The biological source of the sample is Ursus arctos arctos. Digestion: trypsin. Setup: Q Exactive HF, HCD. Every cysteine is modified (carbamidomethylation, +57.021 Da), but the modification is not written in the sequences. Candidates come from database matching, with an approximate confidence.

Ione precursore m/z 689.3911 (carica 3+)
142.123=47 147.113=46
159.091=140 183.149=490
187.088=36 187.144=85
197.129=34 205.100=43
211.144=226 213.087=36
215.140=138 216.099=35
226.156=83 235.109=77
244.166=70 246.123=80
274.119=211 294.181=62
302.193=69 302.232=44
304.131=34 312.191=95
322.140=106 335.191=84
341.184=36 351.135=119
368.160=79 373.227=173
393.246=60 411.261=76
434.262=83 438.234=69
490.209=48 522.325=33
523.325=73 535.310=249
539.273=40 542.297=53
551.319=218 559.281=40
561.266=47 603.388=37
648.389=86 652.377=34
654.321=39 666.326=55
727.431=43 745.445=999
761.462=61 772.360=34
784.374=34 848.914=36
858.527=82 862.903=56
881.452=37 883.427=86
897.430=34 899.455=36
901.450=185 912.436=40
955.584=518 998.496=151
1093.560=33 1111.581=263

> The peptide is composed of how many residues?
Residue count: 19.

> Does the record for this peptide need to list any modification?
No, there is none to report.

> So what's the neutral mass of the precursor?
2065.151 Da, calculated as (m/z − 1.00728) × 3.

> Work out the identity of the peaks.
y1 +K = 147.113 | y3 +ST = 335.191 | y4 +V = 434.262 | y5 +T = 535.310 | y6 +I = 648.389 | y7 +P = 745.445 | y7^2+ = 373.227 | y8 +L = 858.527 | y9 +P = 955.584 | b2 +LT = 215.140 | b5 +MNT = 561.266 | b8 +PKD = 901.450 | b9 +P = 998.496 | b10 +L = 1111.581 | y7-18 = 727.431 | b2-18 = 197.129 | b8-18 = 883.427 | b10-18 = 1093.560 | a2 = 187.144 | internal-PL-28 = 183.149 | internal-PL = 211.144 | internal-DP = 213.087 | internal-NT = 216.099 | internal-PK = 226.156 | internal-PIT-18 = 294.181 | internal-PIT = 312.191 | internal-PKD = 341.184 | internal-PITV = 411.261 | internal-PKDP = 438.234 | internal-PLPIT = 522.325 | internal-PKDPL = 551.319

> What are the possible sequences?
{"LTMNTPKDPLPLPITVSTK": "99%"}

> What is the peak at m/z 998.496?
That's b9 at m/z 998.496, in other words the first 9 residues (LTMNTPKDP), charge 1+.

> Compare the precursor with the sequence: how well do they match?
Calculated m/z 689.3904 implies an error of +1.0 ppm.

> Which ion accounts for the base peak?
The ion observed at m/z 745.445 is y7. It represents the last 7 residues (PITVSTK), charge 1+.

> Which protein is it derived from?
Complement C3 (C3, A0A8M1FPW0, Ursus maritimus), residues 408 to 426 (other genes whose proteins hold it: 1).